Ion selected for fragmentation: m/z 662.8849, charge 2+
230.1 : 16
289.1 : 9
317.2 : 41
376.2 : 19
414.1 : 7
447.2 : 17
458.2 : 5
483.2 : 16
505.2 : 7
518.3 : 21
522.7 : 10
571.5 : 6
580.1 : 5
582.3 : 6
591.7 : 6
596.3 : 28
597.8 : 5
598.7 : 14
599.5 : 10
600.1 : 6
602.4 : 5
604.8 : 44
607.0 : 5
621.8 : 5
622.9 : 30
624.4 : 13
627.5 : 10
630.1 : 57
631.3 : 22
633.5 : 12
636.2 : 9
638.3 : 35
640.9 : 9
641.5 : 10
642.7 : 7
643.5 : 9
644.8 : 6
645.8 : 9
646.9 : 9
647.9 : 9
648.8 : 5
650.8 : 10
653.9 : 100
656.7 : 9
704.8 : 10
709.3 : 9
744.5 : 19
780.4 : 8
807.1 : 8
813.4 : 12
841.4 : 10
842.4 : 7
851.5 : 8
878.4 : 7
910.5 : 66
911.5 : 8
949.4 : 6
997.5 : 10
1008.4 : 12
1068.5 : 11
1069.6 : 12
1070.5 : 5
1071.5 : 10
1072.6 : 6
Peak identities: 289.1 (a1), 317.2 (b1), 376.2 (y1), 414.1 (b2), 447.2 (y2), 483.2 (b3-H3PO4), 518.3 (y3), 596.3 (b4-H3PO4), 631.3 (y4), 653.9 (precursor-H2O^2+), 709.3 (b5-H3PO4), 744.5 (y5), 780.4 (b6-H3PO4), 813.4 (y6-H3PO4), 851.5 (b7-H3PO4), 878.4 (b6), 910.5 (y7-H3PO4), 949.4 (b7), 1008.4 (y7)
Best hit: (tmt)-SPS(ph)ILAAK(tmt) (secure, 99%)
Monoisotopic mass: 1323.7569 Da; Explained intensity: 46%; Cleavages seen: 7 of 7; Organism: Homo sapiens; Neutral mass: 1323.755 Da; Order not fixed by the main ion series: none

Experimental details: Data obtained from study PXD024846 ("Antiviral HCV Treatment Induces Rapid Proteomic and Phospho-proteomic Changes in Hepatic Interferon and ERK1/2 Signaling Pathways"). The sample material stems from Homo sapiens. Recorded for this sample: material: liver biopsy; clinical group: chronic hepatitis C virus infection; treatment: before and after direct-acting antiviral therapy mixed in TMT plex. Instrument used: Orbitrap Fusion. Fragment masses are of low resolution, good to about 0.5 m/z.